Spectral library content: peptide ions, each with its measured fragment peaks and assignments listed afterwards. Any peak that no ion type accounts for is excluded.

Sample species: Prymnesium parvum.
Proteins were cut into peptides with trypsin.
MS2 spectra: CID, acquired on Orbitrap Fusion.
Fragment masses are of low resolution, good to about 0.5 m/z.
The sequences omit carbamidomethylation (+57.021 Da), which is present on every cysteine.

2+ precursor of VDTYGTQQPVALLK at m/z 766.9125
260.2 25 y_2+
355.2 90 y_3-H2O+
373.3 65 y_3+
479.2 24 b_4+
536.1 21 b_5+
619.3 29 b_6-H2O+
637.3 30 b_6+
640.5 188 y_6+
751.5 103 y_7-NH3+
752.3 31 y_7-NH3+ 13C
757.9 999 parent-H2O++
893.4 75 b_8+
896.6 91 y_8+
997.7 22 y_9+
1054.6 105 y_10+
1089.6 250 b_10+
1090.7 93 b_10+ 13C
1160.7 64 b_11+
1255.6 38 b_12-H2O+
P(correct): 95%

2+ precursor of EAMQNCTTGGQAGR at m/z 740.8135
232.2 276 y_2+
303.3 402 y_3+
314.2 310 b_3-H2O+
431.2 148 y_4+
460.0 80 b_4+
471.2 61 y_5-NH3+
488.3 127 y_5+
511.3 103 y_10++
545.4 999 y_6+
556.2 257 b_5-H2O+
574.2 127 b_5+
628.3 155 y_7-H2O+
640.8 253 y_12++
646.3 648 y_7+
716.2 343 b_6-H2O+
732.3 410 parent-H2O++
747.4 445 y_8+
748.3 151 y_8+ 13C
835.2 81 b_7+
890.4 75 y_9-NH3+
907.3 368 y_9+
975.5 73 b_9-H2O+
1004.5 76 y_10-NH3+
1021.5 640 y_10+
1022.5 395 y_10+ 13C
1032.5 99 b_10-H2O+
1178.3 83 b_11+
1231.5 185 b_12-H2O+
1249.6 119 b_12+
P(correct): 99%

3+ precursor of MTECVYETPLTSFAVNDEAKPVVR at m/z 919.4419
344.1 45 b_3-H2O+
470.3 71 y_4+
504.1 25 b_4-H2O+
522.1 45 b_4+
598.3 30 y_5+
603.3 117 b_5-H2O+
621.2 120 b_5+
716.4 34 y_13++
784.3 74 b_6+
872.1 497 y_16++
987.0 446 y_18++
996.4 82 b_8-H2O+
1014.4 67 b_8+
1027.5 68 y_9+
1028.5 23 y_9+ 13C
1068.6 999 y_19++
1118.1 225 y_20++
1126.6 28 y_10+
1197.7 37 y_11+
1198.1 228 y_21++
1262.6 58 y_22++
1313.1 29 y_23++
P(correct): 99%

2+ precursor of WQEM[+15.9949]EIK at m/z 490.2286
147.2 47 y_1+
260.2 126 y_2+
298.2 140 b_2-NH3+
315.2 138 b_2+
481.6 999 parent-H2O++
536.3 42 y_4+
647.3 30 y_5-H2O+
665.4 408 y_5+
703.3 47 b_5-NH3+
720.3 105 b_5+
776.4 93 y_6-NH3+
793.4 90 y_6+
816.3 44 b_6-NH3+
833.4 50 b_6+
P(correct): 99%